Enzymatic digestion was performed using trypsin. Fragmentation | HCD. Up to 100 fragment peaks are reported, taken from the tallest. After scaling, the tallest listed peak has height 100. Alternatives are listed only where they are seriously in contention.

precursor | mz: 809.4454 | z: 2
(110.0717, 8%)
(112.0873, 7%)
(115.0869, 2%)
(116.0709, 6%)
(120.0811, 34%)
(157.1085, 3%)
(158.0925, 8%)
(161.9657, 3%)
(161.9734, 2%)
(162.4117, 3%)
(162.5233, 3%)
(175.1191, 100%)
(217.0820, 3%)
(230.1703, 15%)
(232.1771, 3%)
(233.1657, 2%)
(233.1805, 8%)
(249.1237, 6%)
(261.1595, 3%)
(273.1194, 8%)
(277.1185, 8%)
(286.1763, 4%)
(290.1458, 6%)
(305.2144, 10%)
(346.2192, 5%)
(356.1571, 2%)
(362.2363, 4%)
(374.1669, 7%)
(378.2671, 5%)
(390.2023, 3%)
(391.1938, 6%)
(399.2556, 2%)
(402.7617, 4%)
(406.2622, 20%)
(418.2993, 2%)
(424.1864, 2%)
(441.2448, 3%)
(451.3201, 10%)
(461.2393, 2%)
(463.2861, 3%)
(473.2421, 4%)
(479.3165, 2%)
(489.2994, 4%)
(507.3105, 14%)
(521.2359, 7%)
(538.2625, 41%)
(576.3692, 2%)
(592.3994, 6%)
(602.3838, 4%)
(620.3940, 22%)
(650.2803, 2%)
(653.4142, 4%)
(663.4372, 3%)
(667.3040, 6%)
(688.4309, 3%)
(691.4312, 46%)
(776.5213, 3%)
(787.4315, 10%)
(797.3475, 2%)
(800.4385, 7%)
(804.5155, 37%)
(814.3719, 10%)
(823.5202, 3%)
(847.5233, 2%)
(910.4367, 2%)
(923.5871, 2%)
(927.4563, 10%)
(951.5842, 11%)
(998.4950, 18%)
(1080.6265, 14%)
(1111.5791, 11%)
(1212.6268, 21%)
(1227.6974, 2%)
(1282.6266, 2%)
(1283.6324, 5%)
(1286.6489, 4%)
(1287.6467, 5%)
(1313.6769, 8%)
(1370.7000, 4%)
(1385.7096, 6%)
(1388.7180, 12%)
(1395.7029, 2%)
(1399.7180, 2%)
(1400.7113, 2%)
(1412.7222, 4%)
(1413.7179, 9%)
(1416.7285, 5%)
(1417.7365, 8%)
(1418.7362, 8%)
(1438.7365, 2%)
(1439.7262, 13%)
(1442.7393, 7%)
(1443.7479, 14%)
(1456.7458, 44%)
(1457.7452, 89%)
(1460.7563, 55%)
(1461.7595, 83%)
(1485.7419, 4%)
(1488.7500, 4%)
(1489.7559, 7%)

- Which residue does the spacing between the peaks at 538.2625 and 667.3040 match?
  The interval measures 129.0415 and matches glutamate (E), residue mass 129.0426.

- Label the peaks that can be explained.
  175.1191 = y1 +R, 290.1458 = y2 +D, 391.1938 = y3 +T, 538.2625 = y4 +F, 667.3040 = y5 +E, 814.3719 = y6 +F, 927.4563 = y7 +L, 998.4950 = y8 +A, 1111.5791 = y9 +L, 1212.6268 = y10 +T, 406.2622 = b1 +[+304.2071]-T, 507.3105 = b2 +T, 620.3940 = b3 +L, 691.4312 = b4 +A, 804.5155 = b5 +L, 951.5842 = b6 +F, 1080.6265 = b7 +E, 1227.6974 = b8 +F, 157.1085 = y1-H2O, 158.0925 = y1-NH3, 273.1194 = y2-NH3, 374.1669 = y3-NH3, 521.2359 = y4-NH3, 650.2803 = y5-NH3, 797.3475 = y6-NH3, 910.4367 = y7-NH3, 489.2994 = b2-H2O, 602.3838 = b3-H2O, 378.2671 = a1, 479.3165 = a2, 592.3994 = a3, 663.4372 = a4, 776.5213 = a5, 923.5871 = a6, 800.4385 = precursor-H2O 2+, 217.0820 = internal TD, 233.1657 = internal LF-CO, 249.1237 = internal FT, 261.1595 = internal LF, 277.1185 = internal FE, 286.1763 = internal TLA, 390.2023 = internal LFE, 424.1864 = internal FEF, 461.2393 = internal ALFE, 112.0873 = immonium R-NH3, 120.0811 = immonium F, 305.2144 = whole tag

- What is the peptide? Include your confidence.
  [+304.2071]-TTLALFEFTDR
Assignment confidence: firm
Also possible: -

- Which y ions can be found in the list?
  y1, y2, y3, y4, y5, y6, y7, y8, y9 and y10.

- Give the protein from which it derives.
  Conserved oligomeric Golgi complex subunit 6 (COG6, Q9Y2V7, Homo sapiens), residues 510 to 520.

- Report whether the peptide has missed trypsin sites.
  Count: 0.